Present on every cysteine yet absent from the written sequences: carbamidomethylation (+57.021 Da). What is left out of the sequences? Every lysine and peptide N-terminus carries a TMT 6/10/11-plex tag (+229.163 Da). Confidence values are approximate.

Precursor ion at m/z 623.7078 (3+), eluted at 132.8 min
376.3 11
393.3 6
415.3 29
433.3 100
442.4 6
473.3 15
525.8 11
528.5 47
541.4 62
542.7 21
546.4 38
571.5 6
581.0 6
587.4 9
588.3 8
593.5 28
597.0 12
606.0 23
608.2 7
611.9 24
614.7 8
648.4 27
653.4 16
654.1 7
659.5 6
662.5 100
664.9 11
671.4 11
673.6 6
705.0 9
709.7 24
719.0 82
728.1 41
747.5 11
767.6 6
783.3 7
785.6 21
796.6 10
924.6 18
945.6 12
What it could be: {"LVVPASQCGS(-18.01)LIGK": 0.90}
Chemical formula: C78[13C]8H147N19[15N]2O22S; Error: +3.0 ppm; Share of listed intensity explained: 78%; Cleavages seen: 11 of 13; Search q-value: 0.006; Neutral mass: 1868.102 Da; Residues whose order the peaks leave open: L1-V2, P4-A5
Assigned peaks:
  376.3 y1
  433.3 y2
  546.4 y3
  659.5 y4
  785.6 y6
  393.3 y6^2+
  945.6 y7
  473.3 y7^2+
  581.0 y9^2+
  664.9 y11^2+
  442.4 b2
  541.4 b3
  709.7 b5
  796.6 b6
  924.6 b7
  542.7 b8^2+
  571.5 b9^2+
  606.0 b10^2+
  662.5 b11^2+
  719.0 b12^2+
  747.5 b13^2+
  415.3 y2-H2O
  767.6 y6-H2O
  597.0 b10-H2O^2+
  653.4 b11-H2O^2+
  528.5 y3-H2O or y8-H2O^2+

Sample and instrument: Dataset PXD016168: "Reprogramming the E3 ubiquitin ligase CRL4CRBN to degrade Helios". Species: Homo sapiens. Conditions of this sample: run type: fraction series; strain: Jurkat; material: cells; health: T-cell acute lymphoblastic leukemia cell line; time: 4 hours; tmt channels: vehicle (DMSO) x3, ALV1 1 µM, ALV2 1 µM; fraction: 11. Peptides were produced with trypsin as the protease. Which instrument and fragmentation? Orbitrap Fusion Lumos and CID. MS2 resolution: low (0.5 m/z tolerance).